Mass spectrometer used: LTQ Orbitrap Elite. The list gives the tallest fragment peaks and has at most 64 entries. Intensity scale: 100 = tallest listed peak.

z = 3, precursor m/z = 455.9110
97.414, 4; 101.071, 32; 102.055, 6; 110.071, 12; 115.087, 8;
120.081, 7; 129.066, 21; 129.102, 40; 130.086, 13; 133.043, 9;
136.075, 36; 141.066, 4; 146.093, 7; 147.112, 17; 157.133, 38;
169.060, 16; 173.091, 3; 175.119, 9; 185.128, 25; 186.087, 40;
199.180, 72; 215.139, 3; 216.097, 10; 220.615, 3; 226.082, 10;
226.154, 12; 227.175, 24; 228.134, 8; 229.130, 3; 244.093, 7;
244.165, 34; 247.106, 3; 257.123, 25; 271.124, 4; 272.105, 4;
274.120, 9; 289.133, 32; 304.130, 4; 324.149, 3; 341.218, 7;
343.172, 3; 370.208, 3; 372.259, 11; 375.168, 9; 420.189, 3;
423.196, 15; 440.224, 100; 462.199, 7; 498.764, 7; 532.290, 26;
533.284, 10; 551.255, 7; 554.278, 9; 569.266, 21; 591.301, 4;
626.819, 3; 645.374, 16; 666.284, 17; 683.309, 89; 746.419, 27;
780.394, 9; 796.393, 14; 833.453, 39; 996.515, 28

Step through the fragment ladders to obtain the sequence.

The precursor at m/z 455.9110, charge 3+, has a neutral mass of 1364.711 Da.

y series, read from the C-terminus, starting from water plus a proton (19.018):
y1 147.112: +128.094 = K
y2 244.165: +97.053 = P
y3 372.259: +128.094 = K
y4 532.290: +160.031 = C(+57.02)
y5 645.374: +113.084 = L/I
y6 746.419: +101.045 = T
y7 833.453: +87.034 = S
y8 996.515: +163.062 = Y
Last y -> MH+ (whole peptide): 369.20 = unidentified residues

b series, N-terminal residue first, counted from a proton (1.007):
b2 185.128: +184.121 = a gap (could be A + L/I, in either order)
b4 370.208: +185.080 = a gap (could be A + N, or G + Q, in either order)

What the steps support is [184.121][185.080]YSTLC[+57.0215]KPK; they leave the rest open. Any L could be I.

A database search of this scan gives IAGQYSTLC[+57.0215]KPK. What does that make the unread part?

The gap of 184.121 is IA, calculated 184.121.
The gap of 185.080 is GQ, calculated 185.080.
The whole peptide comes to 1364.712 Da, against 1364.711 measured.

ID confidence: 99%
Peak identities: 147.112 -> y1, 244.165 -> y2, 372.259 -> y3, 532.290 -> y4, 645.374 -> y5, 746.419 -> y6, 833.453 -> y7, 996.515 -> y8, 498.764 -> y8^2, 591.301 -> y10^2, 626.819 -> y11^2, 185.128 -> b2, 370.208 -> b4, 129.102 -> y1-H2O, 130.086 -> y1-NH3, 226.154 -> y2-H2O, 554.278 -> y9-NH3^2, 157.133 -> a2, 257.123 -> AGQ internal, 375.168 -> TLC[+57.0215] internal, 420.189 -> AGQY internal, 462.199 -> STLC[+57.0215] internal, 101.071 -> imm. Q, 133.043 -> imm. C(cam), 136.075 -> imm. Y